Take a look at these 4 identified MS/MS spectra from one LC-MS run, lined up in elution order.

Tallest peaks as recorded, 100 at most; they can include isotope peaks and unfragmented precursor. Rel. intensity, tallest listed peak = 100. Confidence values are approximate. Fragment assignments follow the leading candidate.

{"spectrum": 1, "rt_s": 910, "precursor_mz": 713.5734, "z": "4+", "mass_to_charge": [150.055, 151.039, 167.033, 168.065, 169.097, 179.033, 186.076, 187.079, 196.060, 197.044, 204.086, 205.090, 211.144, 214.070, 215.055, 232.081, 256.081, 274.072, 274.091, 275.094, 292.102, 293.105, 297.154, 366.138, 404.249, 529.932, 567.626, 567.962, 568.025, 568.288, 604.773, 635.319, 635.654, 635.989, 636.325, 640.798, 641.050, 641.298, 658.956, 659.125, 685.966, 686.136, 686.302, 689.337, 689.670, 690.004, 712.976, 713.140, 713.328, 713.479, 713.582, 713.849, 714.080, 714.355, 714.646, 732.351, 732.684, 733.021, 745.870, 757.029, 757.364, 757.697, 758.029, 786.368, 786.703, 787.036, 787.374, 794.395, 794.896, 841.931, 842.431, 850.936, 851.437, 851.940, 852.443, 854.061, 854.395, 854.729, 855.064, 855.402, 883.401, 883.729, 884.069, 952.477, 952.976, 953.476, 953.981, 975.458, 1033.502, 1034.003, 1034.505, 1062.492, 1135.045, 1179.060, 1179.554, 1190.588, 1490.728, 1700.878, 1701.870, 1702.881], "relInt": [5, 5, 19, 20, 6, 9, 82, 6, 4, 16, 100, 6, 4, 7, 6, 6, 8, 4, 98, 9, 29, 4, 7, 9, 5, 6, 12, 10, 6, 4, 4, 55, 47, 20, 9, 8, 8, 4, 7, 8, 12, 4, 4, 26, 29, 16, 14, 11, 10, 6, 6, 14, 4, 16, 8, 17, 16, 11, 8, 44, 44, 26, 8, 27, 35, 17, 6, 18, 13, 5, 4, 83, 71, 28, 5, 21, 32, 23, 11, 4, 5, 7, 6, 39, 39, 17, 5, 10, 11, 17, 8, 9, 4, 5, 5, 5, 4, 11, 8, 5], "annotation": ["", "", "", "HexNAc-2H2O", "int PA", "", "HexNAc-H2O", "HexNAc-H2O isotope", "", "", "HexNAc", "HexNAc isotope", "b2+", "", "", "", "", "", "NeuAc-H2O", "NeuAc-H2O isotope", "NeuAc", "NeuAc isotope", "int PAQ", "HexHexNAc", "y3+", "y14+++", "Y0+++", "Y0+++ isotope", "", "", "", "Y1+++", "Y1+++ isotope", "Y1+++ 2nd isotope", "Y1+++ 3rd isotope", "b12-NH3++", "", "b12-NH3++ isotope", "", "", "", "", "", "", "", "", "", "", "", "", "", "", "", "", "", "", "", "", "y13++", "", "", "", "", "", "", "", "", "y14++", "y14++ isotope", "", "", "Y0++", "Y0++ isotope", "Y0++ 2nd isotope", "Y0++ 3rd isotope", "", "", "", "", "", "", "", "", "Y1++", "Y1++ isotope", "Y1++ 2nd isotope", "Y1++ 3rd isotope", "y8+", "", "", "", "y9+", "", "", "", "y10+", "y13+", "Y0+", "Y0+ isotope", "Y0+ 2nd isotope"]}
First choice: IPAQTKSPEETDKEK with O-linked sugar of composition HexNAc2Hex1NeuAc2 (+1150.402 Da); the site is not settled (confidence 0.90)
Neutral mass: 2850.264 Da

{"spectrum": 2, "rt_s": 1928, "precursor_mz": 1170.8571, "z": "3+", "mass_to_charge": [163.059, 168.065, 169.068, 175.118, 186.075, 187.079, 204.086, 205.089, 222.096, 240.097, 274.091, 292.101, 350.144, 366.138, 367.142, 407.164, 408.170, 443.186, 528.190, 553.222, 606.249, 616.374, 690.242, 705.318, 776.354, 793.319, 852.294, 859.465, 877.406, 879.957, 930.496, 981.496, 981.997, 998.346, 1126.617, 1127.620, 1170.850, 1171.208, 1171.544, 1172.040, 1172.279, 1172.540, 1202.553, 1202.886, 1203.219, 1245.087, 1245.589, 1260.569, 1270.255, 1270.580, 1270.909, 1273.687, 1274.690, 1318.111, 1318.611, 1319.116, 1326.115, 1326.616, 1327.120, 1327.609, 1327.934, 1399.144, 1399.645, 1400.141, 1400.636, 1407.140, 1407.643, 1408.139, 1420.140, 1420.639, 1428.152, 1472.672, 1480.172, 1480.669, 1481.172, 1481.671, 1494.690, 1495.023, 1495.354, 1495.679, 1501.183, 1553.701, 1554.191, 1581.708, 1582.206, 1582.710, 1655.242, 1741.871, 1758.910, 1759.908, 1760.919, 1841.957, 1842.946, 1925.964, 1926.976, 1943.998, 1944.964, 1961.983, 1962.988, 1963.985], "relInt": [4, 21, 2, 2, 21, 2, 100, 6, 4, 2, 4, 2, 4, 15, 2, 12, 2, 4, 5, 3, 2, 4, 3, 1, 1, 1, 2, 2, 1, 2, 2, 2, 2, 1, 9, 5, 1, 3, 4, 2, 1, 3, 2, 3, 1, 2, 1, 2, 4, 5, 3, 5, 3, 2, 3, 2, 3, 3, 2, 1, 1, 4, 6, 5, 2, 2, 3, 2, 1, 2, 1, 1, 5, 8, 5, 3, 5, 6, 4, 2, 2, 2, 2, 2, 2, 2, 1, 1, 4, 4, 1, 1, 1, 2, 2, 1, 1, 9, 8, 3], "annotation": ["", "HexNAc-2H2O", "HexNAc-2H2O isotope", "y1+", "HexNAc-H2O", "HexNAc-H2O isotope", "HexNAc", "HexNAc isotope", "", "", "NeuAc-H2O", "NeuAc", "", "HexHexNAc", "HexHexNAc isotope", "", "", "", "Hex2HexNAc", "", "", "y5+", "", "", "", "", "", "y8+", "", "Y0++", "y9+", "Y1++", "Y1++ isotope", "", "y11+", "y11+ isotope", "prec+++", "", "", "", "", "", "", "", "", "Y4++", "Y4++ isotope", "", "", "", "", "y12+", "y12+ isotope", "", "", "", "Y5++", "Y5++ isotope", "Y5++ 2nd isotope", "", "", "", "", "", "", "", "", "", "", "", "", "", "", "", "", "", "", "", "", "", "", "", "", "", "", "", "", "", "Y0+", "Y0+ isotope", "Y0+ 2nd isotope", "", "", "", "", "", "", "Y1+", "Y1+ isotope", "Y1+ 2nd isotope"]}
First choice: N(+1751.62)GSGAVFPVAGADVQTLR (confidence 0.90)
Formula: C143H232N28O73
Neutral mass: 3509.549 Da

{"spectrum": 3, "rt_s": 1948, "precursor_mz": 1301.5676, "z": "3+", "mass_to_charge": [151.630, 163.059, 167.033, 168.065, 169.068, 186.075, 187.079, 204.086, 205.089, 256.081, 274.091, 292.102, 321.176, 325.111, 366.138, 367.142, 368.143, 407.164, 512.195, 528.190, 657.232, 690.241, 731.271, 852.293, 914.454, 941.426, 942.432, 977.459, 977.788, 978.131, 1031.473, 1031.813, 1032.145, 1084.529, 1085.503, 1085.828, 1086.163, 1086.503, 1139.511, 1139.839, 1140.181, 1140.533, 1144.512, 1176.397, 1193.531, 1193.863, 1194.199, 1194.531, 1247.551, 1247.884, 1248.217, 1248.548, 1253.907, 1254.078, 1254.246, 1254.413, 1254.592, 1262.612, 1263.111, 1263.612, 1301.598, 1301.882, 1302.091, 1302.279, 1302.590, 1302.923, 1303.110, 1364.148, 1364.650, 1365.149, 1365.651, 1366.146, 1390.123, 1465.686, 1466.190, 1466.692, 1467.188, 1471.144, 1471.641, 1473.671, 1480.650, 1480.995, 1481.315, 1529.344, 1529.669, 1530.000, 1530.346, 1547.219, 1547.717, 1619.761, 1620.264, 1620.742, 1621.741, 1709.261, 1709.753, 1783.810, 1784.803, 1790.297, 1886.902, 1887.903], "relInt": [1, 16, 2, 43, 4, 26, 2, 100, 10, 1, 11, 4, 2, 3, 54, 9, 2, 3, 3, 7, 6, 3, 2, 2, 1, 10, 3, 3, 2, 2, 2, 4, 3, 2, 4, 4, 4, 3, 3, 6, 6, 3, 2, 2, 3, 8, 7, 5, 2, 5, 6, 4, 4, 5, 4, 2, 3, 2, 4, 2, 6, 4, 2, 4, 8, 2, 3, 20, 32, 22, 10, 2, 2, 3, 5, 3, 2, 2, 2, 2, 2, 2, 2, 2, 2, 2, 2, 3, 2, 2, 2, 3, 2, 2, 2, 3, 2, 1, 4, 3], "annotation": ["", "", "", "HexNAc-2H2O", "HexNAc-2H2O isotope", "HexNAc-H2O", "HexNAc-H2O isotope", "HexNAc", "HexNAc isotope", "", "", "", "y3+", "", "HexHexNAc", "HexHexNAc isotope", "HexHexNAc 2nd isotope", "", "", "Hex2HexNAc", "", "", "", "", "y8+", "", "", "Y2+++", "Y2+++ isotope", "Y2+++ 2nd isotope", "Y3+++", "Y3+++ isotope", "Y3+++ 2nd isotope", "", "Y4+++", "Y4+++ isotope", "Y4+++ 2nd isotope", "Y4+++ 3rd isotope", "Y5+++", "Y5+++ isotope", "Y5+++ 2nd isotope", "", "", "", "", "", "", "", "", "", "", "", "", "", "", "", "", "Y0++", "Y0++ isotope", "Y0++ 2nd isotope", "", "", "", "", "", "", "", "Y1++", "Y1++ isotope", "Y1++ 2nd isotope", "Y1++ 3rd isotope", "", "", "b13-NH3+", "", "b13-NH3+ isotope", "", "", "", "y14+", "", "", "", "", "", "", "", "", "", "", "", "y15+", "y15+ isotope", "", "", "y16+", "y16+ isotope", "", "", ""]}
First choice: LANDTLIYFTSDQGAHVEEVSSK carrying about 1378 Da of N-glycan of unsettled composition (confidence 0.90)
Neutral mass: 3901.681 Da

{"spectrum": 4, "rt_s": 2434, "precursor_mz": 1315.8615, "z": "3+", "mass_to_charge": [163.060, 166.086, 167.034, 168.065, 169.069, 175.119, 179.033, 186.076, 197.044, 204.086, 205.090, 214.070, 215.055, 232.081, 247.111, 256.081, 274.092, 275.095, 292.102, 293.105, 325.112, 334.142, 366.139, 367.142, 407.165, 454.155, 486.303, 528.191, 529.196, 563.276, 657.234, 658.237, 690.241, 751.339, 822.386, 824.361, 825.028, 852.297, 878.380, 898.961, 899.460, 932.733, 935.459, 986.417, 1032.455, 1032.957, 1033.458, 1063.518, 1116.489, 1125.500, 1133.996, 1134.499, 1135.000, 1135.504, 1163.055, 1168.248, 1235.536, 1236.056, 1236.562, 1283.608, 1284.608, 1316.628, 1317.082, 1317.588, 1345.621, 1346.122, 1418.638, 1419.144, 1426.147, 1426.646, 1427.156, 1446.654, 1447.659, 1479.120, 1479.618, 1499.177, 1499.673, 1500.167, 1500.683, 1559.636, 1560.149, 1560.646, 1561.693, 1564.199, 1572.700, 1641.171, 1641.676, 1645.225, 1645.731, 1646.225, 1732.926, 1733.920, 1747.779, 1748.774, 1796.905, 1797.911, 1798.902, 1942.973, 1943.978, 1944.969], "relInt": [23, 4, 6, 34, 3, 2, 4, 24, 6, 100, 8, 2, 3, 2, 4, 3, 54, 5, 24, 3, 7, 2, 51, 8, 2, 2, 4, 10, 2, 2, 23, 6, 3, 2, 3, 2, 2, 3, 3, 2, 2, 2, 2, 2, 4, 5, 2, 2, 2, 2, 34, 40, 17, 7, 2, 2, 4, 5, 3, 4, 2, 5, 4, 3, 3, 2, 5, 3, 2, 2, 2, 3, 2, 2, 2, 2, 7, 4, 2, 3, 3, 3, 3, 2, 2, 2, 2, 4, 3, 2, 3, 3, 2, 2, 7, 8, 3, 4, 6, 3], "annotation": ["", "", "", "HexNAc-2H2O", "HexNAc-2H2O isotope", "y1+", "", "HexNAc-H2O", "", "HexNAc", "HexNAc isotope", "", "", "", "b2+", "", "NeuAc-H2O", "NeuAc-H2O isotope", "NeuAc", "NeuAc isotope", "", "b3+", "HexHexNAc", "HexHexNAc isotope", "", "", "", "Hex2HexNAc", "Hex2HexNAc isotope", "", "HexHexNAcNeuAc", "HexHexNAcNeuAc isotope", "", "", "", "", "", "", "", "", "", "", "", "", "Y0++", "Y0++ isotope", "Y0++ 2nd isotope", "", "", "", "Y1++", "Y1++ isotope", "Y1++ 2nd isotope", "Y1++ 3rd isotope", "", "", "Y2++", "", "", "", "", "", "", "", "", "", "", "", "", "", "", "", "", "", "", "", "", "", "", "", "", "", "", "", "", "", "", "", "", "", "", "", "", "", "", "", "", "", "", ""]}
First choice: VM(+15.99)SWWDYGYQIAGMANR with an N-glycan of about 1882 Da, composition not settled (confidence 0.90)
Neutral mass: 3944.563 Da

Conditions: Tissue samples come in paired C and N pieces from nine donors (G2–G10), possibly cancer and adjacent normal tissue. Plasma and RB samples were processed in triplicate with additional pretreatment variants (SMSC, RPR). Cleavage enzyme: trypsin. Method used for fragmentation: HCD.